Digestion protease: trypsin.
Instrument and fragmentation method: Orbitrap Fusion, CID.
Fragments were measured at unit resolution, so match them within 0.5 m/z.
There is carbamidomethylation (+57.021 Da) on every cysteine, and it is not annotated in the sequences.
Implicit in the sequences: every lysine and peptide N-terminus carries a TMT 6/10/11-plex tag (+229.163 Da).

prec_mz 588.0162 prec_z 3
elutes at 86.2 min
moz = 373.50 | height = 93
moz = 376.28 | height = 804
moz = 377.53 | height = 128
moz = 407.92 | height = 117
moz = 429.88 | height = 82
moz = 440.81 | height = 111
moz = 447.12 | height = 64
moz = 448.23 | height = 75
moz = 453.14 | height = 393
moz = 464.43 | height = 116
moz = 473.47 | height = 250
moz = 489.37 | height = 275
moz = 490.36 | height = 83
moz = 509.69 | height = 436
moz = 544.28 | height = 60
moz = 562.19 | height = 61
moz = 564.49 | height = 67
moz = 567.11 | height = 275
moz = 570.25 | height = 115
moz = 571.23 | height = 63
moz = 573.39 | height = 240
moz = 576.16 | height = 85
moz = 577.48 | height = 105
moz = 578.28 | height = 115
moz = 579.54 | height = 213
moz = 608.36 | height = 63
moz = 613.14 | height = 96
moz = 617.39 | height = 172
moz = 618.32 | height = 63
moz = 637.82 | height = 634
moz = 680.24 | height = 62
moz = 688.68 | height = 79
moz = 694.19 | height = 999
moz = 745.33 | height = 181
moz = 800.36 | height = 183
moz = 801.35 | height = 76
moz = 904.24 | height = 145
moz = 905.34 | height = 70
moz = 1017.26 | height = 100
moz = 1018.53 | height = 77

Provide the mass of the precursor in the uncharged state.
Mass (neutral) 1761.027 Da, computed as (m/z − 1.00728) × 3.

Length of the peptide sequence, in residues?
11 residues long.

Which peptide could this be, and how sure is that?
{"AQM[Oxidation]TNILQQIK": "99%"}

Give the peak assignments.
376.28 y1; 429.88 y5^2+; 453.14 b6^2+; 489.37 y2; 490.36 y2 isotope; 509.69 b7^2+; 573.39 b8^2+; 576.16 b3; 617.39 y3; 618.32 y3 isotope; 637.82 b9^2+; 694.19 b10^2+; 745.33 y4; 904.24 b6; 905.34 b6 isotope; 1017.26 b7

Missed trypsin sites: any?
No missed cleavages.

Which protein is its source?
RING finger protein 214 (RNF214, Q8ND24), residues 572 to 582.

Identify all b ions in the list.
b3, b6, b7, b8, b9 and b10.